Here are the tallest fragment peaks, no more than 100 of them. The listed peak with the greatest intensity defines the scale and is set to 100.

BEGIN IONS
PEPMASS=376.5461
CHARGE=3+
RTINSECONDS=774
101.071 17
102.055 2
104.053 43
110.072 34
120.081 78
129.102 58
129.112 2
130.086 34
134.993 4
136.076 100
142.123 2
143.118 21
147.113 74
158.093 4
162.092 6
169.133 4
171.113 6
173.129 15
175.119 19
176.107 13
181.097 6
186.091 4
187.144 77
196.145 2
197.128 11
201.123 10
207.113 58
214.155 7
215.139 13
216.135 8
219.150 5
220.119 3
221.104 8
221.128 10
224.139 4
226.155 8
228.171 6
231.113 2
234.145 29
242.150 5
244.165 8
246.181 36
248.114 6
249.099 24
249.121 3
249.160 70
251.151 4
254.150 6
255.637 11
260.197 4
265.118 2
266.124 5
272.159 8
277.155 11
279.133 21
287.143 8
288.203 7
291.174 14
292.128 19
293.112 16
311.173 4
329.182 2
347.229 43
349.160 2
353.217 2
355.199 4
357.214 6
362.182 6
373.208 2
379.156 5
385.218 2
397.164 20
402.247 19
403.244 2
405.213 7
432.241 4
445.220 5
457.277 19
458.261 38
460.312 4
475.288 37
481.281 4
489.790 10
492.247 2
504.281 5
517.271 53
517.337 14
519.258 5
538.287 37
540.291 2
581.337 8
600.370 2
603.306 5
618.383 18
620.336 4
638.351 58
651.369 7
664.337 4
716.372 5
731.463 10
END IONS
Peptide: MQHITGLTVK
Probability: 99%
Other candidates: n/a
Elemental formula: C49H86N14O14S; Monoisotopic mass: 1126.6169 Da; Precursor error: -0.3 ppm; Cleavages seen: 7 of 9; Protein match: Prolyl 4-hydroxylase subunit alpha-2 (P4HA2, O15460); Position in protein: 402-411; Measured neutral mass: 1126.616 Da; Residues the ladder does not order: M1-H3
Fragment annotation:
147.11  y_1 +K
246.18  y_2 +V
347.23  y_3 +T
460.31  y_4 +L
517.34  y_5 +G
618.38  y_6 +T
731.46  y_7 +I
397.16  b_3 +MQH
129.10  y_1-18
130.09  y_1-17
228.17  y_2-18
600.37  y_6-18
489.79  y_9-18^2
379.16  b_3-18
254.15  ITG-18 internal
272.16  ITG internal
373.21  TGLT internal
101.07  imm Q
104.05  imm M
110.07  imm H

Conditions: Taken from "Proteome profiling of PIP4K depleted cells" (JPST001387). Origin (species): Homo sapiens. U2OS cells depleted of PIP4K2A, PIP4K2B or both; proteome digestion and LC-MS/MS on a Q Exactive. Conditions of this sample: strain: U2OS; material: cells. Peptides were produced with trypsin as the protease. The instrument was Q Exactive.